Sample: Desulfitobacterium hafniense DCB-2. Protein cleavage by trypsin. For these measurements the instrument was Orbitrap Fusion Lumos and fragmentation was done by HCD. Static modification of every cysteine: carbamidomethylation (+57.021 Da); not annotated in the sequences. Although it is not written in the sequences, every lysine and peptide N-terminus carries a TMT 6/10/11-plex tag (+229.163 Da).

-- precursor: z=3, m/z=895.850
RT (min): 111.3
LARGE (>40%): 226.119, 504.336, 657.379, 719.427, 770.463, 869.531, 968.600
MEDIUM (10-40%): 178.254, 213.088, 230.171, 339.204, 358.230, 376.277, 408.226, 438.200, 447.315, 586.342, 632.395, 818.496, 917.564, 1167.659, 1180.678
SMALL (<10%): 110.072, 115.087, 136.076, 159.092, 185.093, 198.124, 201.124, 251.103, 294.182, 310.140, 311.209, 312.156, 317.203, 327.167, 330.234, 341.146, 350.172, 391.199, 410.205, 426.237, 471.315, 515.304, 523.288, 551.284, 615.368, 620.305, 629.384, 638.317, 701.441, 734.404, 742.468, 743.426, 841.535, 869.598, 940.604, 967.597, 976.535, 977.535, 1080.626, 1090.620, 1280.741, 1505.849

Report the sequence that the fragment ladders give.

Precursor m/z 895.850 at 3+ works out to 2684.528 Da neutral mass.

Start at 19.018 (water plus a proton) and follow the y series from the C-terminus:
y1 376.277: +357.259 = K(+229.16)
y2 447.315: +71.038 = A
y3 504.336: +57.021 = G
y4 632.395: +128.059 = Q
y5 719.427: +87.032 = S
y6 818.496: +99.069 = V
y7 917.564: +99.068 = V
y8 1080.626: +163.062 = Y
y9 1167.659: +87.033 = S
y10 1280.741: +113.082 = L/I
y12 1505.849: +225.108 = perhaps P + Q (order unknown)
Step from the final y ion to the whole peptide (MH+): 1179.69 = a gap, left open

b series read N-terminus first; origin at a proton (1.007):
b1 358.230: +357.223 = Q with the terminal +229.16
b2 471.315: +113.085 = L/I
b3 586.342: +115.027 = D
b4 657.379: +71.037 = A
b5 770.463: +113.084 = L/I
b6 869.531: +99.068 = V
b7 968.600: +99.069 = V
b9 1180.678: +212.078 = perhaps D + P (order unknown)

These steps get as far as QLDALVV{212.078}{225.108}LSYVVSQGAK, leaving the gaps open. Any L could be I.

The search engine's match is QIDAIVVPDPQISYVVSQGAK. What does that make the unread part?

The gap of 212.078 is PD, calculated 212.080.
The gap of 225.108 is PQ, calculated 225.111.
Whole peptide: calculated 2684.515 Da, measured 2684.528.

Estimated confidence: 99%
Fragment annotation: immonium Y at 136.076; internal-PD-CO at 185.093; internal-PQ-CO at 198.124; internal-IS at 201.124; internal-PD at 213.088; internal-PQ at 226.119; intact tag at 230.171; internal-SY at 251.103; internal-PDP at 310.140; internal-VPD at 312.156; a(1) at 330.234; internal-PQI at 339.204; internal-DPQ at 341.146; internal-SYV at 350.172; b(1) at 358.230; y(1) at 376.277; internal-PQIS at 426.237; internal-PDPQ at 438.200; y(2) at 447.315; b(2) at 471.315; y(3) at 504.336; internal-PDPQI at 551.284; b(3) at 586.342; y(4)-NH3 at 615.368; a(4) at 629.384; y(4) at 632.395; internal-PDPQIS at 638.317; b(4) at 657.379; y(5) at 719.427; a(5) at 742.468; b(5) at 770.463; y(6) at 818.496; a(6) at 841.535; b(6) at 869.531; y(7) at 917.564; a(7) at 940.604; b(7) at 968.600; y(8) at 1080.626; y(9) at 1167.659; b(9) at 1180.678; y(10) at 1280.741; y(12) at 1505.849